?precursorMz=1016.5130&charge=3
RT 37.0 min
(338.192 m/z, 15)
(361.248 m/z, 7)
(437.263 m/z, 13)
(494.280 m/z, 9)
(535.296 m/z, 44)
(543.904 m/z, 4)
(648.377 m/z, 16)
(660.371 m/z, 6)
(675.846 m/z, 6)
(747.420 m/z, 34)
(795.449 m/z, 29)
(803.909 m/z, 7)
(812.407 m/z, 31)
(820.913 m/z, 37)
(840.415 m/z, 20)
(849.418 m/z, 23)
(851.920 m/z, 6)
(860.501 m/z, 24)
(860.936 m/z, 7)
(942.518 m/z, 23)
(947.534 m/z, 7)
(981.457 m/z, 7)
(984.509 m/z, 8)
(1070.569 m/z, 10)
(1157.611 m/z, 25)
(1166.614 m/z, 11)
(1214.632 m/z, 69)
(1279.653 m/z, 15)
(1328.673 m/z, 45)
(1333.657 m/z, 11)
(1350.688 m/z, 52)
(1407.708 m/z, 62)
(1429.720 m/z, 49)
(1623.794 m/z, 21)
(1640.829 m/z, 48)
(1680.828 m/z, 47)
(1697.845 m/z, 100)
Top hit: LSHVGPGVLSM(ox)ANAGPNTNGSQFFIC(pam)TIK
Confidence: 0.85
Close rivals: another sequence or form (0.15)
Monoisotopic mass: 3046.5005 Da
Error: +5.5 ppm
Cleavages seen: 17 of 28
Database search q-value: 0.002
Source protein: Photosynthetic NDH subunit of lumenal location 5, chloroplastic (PNSL5, Q9ASS6)
Location: 179-207
Peak annotations:
| m/z | ion |
|---|---|
| 361.248 | y3 |
| 494.280 | b5 |
| 535.296 | y4 |
| 648.377 | y5 |
| 675.846 | b14++ |
| 747.420 | b8 |
| 795.449 | y6 |
| 812.407 | y14-NH3++ |
| 820.913 | y14++ |
| 840.415 | y15-H2O++ |
| 849.418 | y15++ |
| 851.920 | b18-NH3++ |
| 860.501 | b9 |
| 942.518 | y7 |
| 947.534 | b10 |
| 1070.569 | y8 |
| 1157.611 | y9 |
| 1214.632 | y10 |
| 1279.653 | b13 |
| 1328.673 | y11 |
| 1333.657 | b14-NH3 |
| 1350.688 | b14 |
| 1407.708 | b15 |
| 1429.720 | y12 |
| 1623.794 | y14-NH3 |
| 1640.829 | y14 |
| 1680.828 | y15-NH3 |
| 1697.845 | y15 |

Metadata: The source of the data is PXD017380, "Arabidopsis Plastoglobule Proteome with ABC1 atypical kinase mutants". The sample derives from Arabidopsis thaliana. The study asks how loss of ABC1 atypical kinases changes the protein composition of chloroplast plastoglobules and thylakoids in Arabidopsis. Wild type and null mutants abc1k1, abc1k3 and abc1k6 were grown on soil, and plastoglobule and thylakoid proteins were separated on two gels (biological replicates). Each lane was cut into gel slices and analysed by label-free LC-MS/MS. Experimental condition: strain: Col-0; time: 2.5 weeks growth; medium: soil, 16 hour photoperiod. enzyme=trypsin. Acquired on Q Exactive.